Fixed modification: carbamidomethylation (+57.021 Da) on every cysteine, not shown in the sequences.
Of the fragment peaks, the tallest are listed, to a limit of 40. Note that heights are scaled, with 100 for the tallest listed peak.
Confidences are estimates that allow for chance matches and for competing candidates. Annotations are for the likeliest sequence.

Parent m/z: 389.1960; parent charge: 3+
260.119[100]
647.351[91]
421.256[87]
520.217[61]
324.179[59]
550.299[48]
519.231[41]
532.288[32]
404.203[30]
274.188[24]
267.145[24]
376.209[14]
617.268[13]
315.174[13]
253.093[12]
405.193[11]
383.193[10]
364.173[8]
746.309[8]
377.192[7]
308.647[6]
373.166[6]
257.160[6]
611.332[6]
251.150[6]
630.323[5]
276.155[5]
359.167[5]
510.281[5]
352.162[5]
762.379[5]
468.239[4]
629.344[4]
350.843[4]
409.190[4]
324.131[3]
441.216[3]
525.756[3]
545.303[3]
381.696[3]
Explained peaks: none made
Likeliest peptide: unidentified
Neutral mass: 1164.566 Da

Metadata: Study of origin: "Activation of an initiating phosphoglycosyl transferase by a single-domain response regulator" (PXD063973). Source organism: Myxococcus xanthus DK 1622. The peptides result from digestion with trypsin. Instrument used: Orbitrap Exploris 480. Fragmentation used: HCD.